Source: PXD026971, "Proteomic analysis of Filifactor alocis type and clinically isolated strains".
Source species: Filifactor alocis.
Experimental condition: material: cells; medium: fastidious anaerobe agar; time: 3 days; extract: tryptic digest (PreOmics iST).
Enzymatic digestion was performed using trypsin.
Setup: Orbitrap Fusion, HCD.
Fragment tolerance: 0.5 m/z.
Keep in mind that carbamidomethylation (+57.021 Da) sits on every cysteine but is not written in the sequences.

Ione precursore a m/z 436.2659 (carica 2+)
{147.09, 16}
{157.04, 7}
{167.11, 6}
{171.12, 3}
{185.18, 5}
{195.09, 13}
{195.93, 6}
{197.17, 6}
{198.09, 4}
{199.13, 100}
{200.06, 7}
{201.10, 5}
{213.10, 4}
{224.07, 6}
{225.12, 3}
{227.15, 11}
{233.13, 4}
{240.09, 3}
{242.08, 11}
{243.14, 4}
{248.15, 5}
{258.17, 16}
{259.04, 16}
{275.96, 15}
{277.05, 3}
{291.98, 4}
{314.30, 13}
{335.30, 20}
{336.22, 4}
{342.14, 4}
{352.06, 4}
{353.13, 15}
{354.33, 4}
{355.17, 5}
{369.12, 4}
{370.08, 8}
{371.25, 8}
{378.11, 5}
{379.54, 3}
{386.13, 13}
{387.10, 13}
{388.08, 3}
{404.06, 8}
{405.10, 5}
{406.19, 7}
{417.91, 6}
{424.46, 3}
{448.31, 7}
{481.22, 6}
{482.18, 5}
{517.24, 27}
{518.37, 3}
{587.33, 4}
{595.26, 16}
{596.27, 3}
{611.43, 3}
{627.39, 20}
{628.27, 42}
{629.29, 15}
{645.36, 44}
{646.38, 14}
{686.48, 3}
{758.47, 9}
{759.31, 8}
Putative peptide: LIQLQEK
Posterior probability: 99%
Monoisotopic mass: 870.5175 Da
Intensity explained: 53%
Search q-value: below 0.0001
Source protein: Lysine--tRNA ligase (lysS, D6GRE2)
Protein positions: 26-32
Precursor neutral mass: 870.517 Da
Order not fixed by the main ion series: Q5-E6
Assigned peaks: y1 (147.09), a2 (199.13), b2 (227.15), y2-H2O (258.17), y5-H2O^2 (314.30), b3 (355.17), y3-H2O (386.13), y3 (404.06), y4 (517.24), y4 M+1 (518.37), y5-H2O (627.39), y5-NH3 (628.27), y5-NH3 M+1 (629.29), y5 (645.36), y5 M+1 (646.38), y6 (758.47)